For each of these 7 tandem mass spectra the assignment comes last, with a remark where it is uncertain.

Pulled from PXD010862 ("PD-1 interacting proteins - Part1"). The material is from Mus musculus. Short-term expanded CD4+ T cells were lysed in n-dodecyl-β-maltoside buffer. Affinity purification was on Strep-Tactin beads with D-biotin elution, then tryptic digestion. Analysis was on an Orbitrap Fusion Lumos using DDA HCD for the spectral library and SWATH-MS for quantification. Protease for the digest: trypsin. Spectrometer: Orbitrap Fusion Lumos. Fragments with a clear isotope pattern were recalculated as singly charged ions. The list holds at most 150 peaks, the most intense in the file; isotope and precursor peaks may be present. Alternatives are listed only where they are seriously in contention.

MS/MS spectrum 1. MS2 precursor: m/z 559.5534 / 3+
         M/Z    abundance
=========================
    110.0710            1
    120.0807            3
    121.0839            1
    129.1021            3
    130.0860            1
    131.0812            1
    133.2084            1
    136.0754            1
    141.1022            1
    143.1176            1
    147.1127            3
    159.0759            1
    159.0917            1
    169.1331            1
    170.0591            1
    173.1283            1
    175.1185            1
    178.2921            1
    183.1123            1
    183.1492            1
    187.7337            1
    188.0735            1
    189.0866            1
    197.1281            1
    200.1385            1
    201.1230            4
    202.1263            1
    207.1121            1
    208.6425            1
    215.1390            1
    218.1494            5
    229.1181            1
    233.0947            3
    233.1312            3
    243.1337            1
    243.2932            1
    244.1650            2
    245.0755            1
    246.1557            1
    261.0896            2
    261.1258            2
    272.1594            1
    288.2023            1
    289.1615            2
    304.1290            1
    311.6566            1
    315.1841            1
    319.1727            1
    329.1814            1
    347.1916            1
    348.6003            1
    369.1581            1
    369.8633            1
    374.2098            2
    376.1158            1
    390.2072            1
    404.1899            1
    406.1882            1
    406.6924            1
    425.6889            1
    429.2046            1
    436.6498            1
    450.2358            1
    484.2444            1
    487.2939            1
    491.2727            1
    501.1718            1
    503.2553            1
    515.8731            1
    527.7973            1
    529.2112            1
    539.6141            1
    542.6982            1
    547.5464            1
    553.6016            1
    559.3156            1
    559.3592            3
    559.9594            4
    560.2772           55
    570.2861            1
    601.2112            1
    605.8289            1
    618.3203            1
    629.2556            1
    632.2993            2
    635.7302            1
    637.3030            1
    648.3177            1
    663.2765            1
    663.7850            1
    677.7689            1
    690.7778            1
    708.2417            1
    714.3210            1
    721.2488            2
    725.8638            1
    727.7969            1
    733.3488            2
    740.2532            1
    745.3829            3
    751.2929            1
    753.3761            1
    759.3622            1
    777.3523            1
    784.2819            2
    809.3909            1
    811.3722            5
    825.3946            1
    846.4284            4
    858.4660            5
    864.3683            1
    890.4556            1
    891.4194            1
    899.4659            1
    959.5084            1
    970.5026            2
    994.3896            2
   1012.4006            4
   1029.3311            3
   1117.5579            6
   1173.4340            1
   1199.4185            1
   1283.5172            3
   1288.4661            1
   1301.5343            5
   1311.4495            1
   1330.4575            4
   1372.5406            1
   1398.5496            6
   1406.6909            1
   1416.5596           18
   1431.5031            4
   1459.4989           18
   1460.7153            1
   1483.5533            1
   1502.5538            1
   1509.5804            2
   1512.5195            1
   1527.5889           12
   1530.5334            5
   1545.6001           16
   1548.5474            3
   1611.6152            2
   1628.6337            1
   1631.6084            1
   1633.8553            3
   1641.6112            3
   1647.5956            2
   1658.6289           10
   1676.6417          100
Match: MEDGVGC(cam)LETAEEAK with a calcium ion in place of two protons (+37.947 Da); the site is not settled (90%)
Measured neutral mass: 1675.638 Da
Peak assignments: 147.1127 = y1, 218.1494 = y2, 347.1916 = y3, 648.3177 = y6, 632.2993 = y12++, 1416.5596 = y13, 1545.6001 = y14, 515.8731 = y14+++, 261.0896 = b2, 1029.3311 = b9, 1330.4575 = b12, 1459.4989 = b13, 1530.5334 = b14, 129.1021 = y1-H2O, 130.0860 = y1-NH3, 200.1385 = y2-H2O, 201.1230 = y2-NH3, 329.1814 = y3-H2O, 1398.5496 = y13-H2O, 1527.5889 = y14-H2O, 1512.5195 = b14-H2O, 233.0947 = a2, 1431.5031 = a13, 1676.6417 = p, 202.1263 = y2-NH3 iso1

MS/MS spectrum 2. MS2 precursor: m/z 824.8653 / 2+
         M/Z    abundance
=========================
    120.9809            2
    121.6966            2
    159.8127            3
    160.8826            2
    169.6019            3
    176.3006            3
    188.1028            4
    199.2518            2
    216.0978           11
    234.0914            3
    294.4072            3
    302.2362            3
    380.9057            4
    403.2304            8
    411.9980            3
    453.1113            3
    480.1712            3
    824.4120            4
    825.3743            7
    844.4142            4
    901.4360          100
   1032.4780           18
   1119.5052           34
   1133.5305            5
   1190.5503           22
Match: NTDQASMPDNTAAQK(cam) (25%); else NTDQASMPD(cam)NTAAQK (10%)
Too few site-determining ions to place the modification firmly.
Measured neutral mass: 1647.716 Da
Peak assignments (top candidate): 403.2304 = y3, 901.4360 = y8, 1032.4780 = y9, 1119.5052 = y10, 1190.5503 = y11, 216.0978 = b2, 188.1028 = a2

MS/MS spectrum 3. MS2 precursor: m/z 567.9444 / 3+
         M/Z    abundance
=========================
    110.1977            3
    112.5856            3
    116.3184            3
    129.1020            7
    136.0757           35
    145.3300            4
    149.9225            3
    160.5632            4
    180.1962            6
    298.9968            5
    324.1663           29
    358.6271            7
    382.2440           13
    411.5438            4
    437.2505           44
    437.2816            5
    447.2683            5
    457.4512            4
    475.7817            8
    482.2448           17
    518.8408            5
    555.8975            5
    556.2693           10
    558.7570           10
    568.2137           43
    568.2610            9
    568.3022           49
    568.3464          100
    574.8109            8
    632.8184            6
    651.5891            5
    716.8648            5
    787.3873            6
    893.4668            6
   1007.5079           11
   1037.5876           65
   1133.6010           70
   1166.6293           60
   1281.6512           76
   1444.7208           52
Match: QEYDESGPSIVH(cam)RK (65%)
Measured neutral mass: 1700.811 Da
Peak assignments: 447.2683 = y7++, 475.7817 = y8++, 1037.5876 = y9, 1166.6293 = y10, 1281.6512 = y11, 1444.7208 = y12, 482.2448 = y12+++, 787.3873 = y13++, 129.1020 = y1-H2O, 574.8109 = y10-H2O++, 632.8184 = y11-NH3++, 136.0757 = immonium Y

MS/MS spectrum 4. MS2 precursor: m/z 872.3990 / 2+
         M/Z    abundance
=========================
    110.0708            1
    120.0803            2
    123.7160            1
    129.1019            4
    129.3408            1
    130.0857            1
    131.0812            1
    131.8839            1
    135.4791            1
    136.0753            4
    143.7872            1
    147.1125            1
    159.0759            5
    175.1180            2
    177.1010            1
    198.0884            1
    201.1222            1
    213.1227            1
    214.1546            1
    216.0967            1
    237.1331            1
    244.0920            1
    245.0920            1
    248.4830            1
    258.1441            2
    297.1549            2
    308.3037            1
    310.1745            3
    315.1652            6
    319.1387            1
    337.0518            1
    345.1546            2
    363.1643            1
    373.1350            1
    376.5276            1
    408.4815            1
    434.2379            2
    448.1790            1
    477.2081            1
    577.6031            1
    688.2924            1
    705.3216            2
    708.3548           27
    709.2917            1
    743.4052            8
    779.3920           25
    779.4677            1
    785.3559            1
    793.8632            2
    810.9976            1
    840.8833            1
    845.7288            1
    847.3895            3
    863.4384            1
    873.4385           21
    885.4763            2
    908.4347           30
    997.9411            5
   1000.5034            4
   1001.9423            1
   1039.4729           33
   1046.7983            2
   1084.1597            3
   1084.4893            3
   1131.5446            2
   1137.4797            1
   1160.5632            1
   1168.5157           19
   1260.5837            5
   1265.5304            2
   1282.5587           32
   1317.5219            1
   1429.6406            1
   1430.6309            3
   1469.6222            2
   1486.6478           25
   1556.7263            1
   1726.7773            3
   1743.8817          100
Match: SAVGFNEMEAPT(fo)TAYK (45%); else SAVGFNEMEAPTT(fo)AYK (45%)
Too few site-determining ions to place the modification firmly.
Measured neutral mass: 1742.783 Da
Peak assignments (top candidate): 147.1125 = y1, 310.1745 = y2, 708.3548 = y6, 779.3920 = y7, 908.4347 = y8, 1039.4729 = y9, 1168.5157 = y10, 1282.5587 = y11, 1486.6478 = y13, 159.0759 = b2, 258.1441 = b3, 315.1652 = b4, 705.3216 = b7, 129.1019 = y1-H2O, 130.0857 = y1-NH3, 1265.5304 = y11-NH3, 1469.6222 = y13-NH3, 297.1549 = b4-H2O, 688.2924 = b7-NH3, 131.0812 = a2, 216.0967 = int NE-CO, 244.0920 = int NE, 319.1387 = int GFN, 448.1790 = int GFNE, 120.0803 = immonium F, 136.0753 = immonium Y

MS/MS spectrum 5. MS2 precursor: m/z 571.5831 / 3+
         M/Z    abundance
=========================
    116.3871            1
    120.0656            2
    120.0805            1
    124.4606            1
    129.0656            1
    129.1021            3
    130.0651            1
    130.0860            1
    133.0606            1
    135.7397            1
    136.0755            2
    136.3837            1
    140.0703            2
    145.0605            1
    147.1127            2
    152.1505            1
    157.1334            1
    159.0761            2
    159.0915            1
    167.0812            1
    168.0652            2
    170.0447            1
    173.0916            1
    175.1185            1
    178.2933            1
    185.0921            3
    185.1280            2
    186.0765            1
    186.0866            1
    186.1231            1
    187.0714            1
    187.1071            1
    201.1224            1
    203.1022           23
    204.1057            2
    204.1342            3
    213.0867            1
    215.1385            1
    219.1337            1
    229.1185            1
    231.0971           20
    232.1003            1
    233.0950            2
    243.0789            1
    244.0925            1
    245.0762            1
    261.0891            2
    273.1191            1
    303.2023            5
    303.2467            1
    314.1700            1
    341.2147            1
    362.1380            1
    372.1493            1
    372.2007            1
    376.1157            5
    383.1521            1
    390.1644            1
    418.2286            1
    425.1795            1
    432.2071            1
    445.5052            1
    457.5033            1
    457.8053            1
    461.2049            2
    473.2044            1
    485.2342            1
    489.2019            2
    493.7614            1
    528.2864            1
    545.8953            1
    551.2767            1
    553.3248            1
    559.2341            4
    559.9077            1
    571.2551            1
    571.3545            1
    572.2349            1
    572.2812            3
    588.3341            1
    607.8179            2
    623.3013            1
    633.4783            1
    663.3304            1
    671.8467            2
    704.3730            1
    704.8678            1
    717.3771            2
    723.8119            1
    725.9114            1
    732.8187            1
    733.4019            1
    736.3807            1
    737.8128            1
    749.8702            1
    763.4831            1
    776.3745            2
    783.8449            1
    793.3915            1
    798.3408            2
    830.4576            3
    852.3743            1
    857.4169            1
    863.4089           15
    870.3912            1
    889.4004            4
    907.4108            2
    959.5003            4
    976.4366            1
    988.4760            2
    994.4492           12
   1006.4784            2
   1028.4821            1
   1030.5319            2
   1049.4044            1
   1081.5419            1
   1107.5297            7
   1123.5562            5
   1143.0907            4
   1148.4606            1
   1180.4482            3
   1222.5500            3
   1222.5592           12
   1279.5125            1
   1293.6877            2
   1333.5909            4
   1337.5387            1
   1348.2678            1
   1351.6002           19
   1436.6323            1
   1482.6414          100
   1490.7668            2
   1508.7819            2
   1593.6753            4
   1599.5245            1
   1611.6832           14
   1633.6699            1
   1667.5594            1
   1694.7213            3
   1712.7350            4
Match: TEMEDLMSS(fo)KDDVGK (80%)
Measured neutral mass: 1711.727 Da
Peak assignments: 147.1127 = y1, 204.1342 = y2, 303.2023 = y3, 418.2286 = y4, 776.3745 = y7, 863.4089 = y8, 432.2071 = y8++, 994.4492 = y9, 1107.5297 = y10, 1222.5592 = y11, 1351.6002 = y12, 1482.6414 = y13, 1611.6832 = y14, 231.0971 = b2, 362.1380 = b3, 129.1021 = y1-H2O, 130.0860 = y1-NH3, 186.1231 = y2-H2O, 187.1071 = y2-NH3, 976.4366 = y9-H2O, 1333.5909 = y12-H2O, 732.8187 = y13-H2O++, 1593.6753 = y14-H2O, 213.0867 = b2-H2O, 203.1022 = a2, 1712.7350 = p, 201.1224 = int DL-CO, 229.1185 = int DL, 233.0950 = int EM-CO, 243.0789 = int EM-H2O, 245.0762 = int ED, 261.0891 = int EM, 376.1157 = int MED, 489.2019 = int MEDL, 204.1057 = a2 iso1, 232.1003 = b2 iso1

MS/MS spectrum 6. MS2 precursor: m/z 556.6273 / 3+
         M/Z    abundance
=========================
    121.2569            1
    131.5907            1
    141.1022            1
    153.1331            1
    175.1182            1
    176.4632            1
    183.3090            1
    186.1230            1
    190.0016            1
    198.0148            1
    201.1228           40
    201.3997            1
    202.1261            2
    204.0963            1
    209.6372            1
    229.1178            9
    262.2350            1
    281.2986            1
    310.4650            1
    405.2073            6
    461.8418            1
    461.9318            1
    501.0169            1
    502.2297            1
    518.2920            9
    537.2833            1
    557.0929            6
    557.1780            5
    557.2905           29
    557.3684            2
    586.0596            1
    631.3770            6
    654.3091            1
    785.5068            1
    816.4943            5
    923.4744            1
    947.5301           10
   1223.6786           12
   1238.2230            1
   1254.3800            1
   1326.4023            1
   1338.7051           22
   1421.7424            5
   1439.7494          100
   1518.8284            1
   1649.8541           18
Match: DLTDYLMK(cam)ILTER (75%)
Measured neutral mass: 1666.860 Da
Peak assignments: 175.1182 = y1, 405.2073 = y3, 518.2920 = y4, 631.3770 = y5, 816.4943 = y6, 947.5301 = y7, 1223.6786 = y9, 1338.7051 = y10, 1439.7494 = y11, 229.1178 = b2, 1421.7424 = y11-H2O, 201.1228 = a2, 202.1261 = a2 iso1

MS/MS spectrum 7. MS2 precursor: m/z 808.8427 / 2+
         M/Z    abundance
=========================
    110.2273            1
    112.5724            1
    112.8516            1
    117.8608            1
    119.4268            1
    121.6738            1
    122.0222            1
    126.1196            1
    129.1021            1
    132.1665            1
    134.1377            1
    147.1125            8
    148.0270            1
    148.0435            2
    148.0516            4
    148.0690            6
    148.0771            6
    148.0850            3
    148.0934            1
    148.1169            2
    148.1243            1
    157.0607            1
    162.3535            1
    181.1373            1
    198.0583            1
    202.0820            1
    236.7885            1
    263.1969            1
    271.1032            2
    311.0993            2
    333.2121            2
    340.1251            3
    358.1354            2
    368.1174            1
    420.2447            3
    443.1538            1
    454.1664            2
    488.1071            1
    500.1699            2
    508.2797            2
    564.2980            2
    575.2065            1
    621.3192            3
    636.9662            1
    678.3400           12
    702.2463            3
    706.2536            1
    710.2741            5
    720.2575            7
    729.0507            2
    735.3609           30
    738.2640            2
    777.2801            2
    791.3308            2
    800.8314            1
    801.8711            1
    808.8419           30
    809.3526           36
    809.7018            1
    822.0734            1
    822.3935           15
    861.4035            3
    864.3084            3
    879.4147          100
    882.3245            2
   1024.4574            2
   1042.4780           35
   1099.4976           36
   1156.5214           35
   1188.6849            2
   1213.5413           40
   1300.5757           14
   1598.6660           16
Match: GGSS(fo)SGGGYGSGGGGSSSVK (60%); else GGSSS(fo)GGGYGSGGGGSSSVK (25%)
Too few site-determining ions to place the modification firmly.
Measured neutral mass: 1615.671 Da
Peak assignments (top candidate): 147.1125 = y1, 333.2121 = y3, 420.2447 = y4, 564.2980 = y6, 621.3192 = y7, 678.3400 = y8, 735.3609 = y9, 822.3935 = y10, 879.4147 = y11, 1042.4780 = y12, 1099.4976 = y13, 1156.5214 = y14, 1213.5413 = y15, 1300.5757 = y16, 202.0820 = b3, 575.2065 = b8, 738.2640 = b9, 882.3245 = b11, 129.1021 = y1-H2O, 861.4035 = y11-H2O, 443.1538 = b6-H2O, 500.1699 = b7-H2O, 720.2575 = b9-H2O, 777.2801 = b10-H2O, 864.3084 = b11-H2O, 710.2741 = a9, 808.8419 = p++